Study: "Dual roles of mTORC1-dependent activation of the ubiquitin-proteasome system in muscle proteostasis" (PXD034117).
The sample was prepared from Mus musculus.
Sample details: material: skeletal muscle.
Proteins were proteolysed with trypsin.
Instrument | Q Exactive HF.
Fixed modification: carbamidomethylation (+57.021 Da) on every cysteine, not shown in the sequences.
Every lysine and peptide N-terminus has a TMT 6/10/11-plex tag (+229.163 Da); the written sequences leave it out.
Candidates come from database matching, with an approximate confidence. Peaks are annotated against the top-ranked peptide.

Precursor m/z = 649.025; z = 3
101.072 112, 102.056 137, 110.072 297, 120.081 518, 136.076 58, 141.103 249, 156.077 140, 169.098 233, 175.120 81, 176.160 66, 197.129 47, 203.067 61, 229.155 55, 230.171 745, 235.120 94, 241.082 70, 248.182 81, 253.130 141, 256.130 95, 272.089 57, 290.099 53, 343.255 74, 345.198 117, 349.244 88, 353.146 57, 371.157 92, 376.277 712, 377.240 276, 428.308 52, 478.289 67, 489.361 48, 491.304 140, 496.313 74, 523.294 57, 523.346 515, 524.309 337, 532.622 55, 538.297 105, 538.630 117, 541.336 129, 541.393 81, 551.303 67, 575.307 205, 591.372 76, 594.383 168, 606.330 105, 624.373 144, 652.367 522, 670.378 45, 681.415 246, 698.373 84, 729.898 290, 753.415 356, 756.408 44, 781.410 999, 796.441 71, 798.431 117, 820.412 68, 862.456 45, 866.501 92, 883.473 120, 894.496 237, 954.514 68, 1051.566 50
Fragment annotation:
m/z 376.277: y1 +K
m/z 523.346: y2 +F
m/z 594.383: y3 +A
m/z 681.415: y4 +S
m/z 796.441: y5 +D
m/z 883.473: y6 +S
m/z 954.514: y7 +A
m/z 1051.566: y8 +P
m/z 377.240: b1 +F
m/z 524.309: b2 +F
m/z 652.367: b3 +Q
m/z 781.410: b4 +E
m/z 894.496: b5 +L
m/z 349.244: a1
m/z 496.313: a2
m/z 624.373: a3
m/z 753.415: a4
m/z 866.501: a5
m/z 141.103: internal PA-CO
m/z 169.098: internal PA
m/z 203.067: internal SD
m/z 256.130: internal PAS
m/z 272.089: internal SDS-H2O
m/z 290.099: internal SDS
m/z 371.157: internal PASD
m/z 101.072: imm(Q)
m/z 102.056: imm(E)
m/z 120.081: imm(F)
m/z 230.171: intact tag
Best match: FFQELPASDSAFK - 99%
Mods: only the fixed ones | Formula: C86[13C]8H139N17[15N]2O25 | Intensity explained: 69% | Bond coverage: 12 of 12 | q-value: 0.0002 | Protein: Pyridoxal-dependent decarboxylase domain-containing protein 1 (Pdxdc1, Q99K01) | Protein positions: 394-406 | Organism: Mus musculus | Observed mass: 1944.053 Da